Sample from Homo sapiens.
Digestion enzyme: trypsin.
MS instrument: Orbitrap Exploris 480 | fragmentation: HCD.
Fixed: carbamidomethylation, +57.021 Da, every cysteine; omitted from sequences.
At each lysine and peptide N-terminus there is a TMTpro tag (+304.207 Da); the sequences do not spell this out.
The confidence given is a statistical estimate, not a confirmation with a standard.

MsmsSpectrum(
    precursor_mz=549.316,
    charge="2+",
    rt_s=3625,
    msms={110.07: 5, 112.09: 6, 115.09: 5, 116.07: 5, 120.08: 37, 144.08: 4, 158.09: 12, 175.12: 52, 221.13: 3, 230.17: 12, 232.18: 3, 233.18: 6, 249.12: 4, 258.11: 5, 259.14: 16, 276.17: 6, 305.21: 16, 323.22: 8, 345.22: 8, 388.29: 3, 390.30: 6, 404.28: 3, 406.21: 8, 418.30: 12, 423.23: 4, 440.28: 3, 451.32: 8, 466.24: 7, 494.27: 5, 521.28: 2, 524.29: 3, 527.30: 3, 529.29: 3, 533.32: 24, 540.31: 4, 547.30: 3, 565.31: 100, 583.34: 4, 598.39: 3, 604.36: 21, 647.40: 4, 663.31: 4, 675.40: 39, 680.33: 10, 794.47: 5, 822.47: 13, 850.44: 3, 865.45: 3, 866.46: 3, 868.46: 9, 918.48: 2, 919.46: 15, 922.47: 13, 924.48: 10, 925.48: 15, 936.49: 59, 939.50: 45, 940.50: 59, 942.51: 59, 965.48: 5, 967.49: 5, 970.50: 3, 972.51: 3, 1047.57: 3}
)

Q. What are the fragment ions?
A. 112.09 = imm R-NH3, 120.08 = imm F, 158.09 = y1-NH3+, 175.12 = y1+, 221.13 = internal FT-CO, 249.12 = internal FT, 258.11 = internal DAA, 259.14 = y2-NH3+, 276.17 = y2+, 305.21 = intact tag, 390.30 = a1+, 406.21 = y3-NH3+, 418.30 = b1+, 423.23 = y3+, 494.27 = y4+, 533.32 = b2+, 540.31 = precursor-H2O++, 547.30 = y5-H2O+, 565.31 = y5+, 604.36 = b3+, 647.40 = a4+, 663.31 = y6-NH3+, 675.40 = b4+, 680.33 = y6+, 794.47 = a5+, 822.47 = b5+

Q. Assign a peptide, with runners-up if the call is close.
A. IDAAFTR
Certainty: confident
Could also be: n/a

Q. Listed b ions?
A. b1, b2, b3, b4 and b5.

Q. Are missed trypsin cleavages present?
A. The peptide contains none.

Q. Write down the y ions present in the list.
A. y1, y2, y3, y4, y5 and y6.

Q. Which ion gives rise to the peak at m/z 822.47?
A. The ion at m/z 822.47 is b5+, corresponding to the first 5 residues (IDAAF), charge 1+.